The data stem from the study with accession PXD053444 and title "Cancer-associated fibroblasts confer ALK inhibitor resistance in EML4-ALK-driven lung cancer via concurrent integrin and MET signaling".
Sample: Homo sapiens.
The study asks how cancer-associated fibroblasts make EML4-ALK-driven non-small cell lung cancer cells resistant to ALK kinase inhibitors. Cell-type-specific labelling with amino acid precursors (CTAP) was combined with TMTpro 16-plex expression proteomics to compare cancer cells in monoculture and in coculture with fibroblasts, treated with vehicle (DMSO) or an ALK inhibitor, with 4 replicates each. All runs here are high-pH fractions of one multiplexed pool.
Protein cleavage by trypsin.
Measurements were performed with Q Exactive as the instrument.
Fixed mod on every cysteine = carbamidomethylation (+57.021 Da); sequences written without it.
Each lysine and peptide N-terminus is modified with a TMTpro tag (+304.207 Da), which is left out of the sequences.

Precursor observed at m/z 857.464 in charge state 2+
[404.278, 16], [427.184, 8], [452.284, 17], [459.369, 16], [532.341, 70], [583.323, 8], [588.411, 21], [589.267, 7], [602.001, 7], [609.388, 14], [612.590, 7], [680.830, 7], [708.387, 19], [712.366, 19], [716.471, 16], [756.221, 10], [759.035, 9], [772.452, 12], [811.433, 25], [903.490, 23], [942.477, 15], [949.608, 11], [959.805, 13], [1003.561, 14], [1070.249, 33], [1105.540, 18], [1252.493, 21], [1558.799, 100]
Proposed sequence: FMEVMYGTK (prob. 0.99)
Molecular formula: C66[13C]14H126N12[15N]4O20S2
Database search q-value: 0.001
Protein's organism: Homo sapiens
Neutral mass: 1712.913 Da
Order not shown by the fragments: G7-K9
Labelled peaks: 452.28 is b1, 583.32 is b2, 609.39 is y3, 712.37 is b3, 772.45 is y4, 811.43 is b4, 903.49 is y5, 942.48 is b5, 1105.54 is b6